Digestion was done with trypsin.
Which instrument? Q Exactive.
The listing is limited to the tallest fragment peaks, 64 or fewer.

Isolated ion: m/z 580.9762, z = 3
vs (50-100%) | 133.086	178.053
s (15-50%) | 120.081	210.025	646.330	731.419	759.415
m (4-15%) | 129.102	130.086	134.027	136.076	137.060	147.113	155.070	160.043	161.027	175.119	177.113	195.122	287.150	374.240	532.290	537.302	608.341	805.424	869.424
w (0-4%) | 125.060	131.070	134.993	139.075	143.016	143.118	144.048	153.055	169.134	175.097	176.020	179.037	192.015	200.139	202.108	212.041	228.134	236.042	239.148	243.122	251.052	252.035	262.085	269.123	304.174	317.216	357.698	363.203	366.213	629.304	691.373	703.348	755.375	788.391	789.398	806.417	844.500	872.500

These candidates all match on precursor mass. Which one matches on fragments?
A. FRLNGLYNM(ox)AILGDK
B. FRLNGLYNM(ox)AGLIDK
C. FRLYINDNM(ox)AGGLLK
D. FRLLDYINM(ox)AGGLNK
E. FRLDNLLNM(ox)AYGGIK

Candidate E, FRLDNLLNM(ox)AYGGIK. Count of matched b and y ions: 2 for A, 2 for B, 2 for C, 3 for D and 12 for E.

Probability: 0.99
Fragment matches:
| m/z | ion |
|---|---|
| 120.08 | immonium F |
| 129.10 | y(1)-H2O |
| 130.09 | y(1)-NH3 |
| 136.08 | immonium Y |
| 147.11 | y(1) |
| 228.13 | GGI internal |
| 287.15 | b(2)-NH3 |
| 304.17 | b(2) |
| 317.22 | y(3) |
| 374.24 | y(4) |
| 532.29 | b(4) |
| 537.30 | y(5) |
| 608.34 | y(6) |
| 629.30 | b(5)-NH3 |
| 646.33 | b(5) |
| 691.37 | y(7)-CH4SO |
| 731.42 | a(6) |
| 755.38 | y(7) |
| 759.42 | b(6) |
| 789.40 | b(14)-NH3^2 |
| 805.42 | y(8)-CH4SO |
| 844.50 | a(7) |
| 869.42 | y(8) |
| 872.50 | b(7) |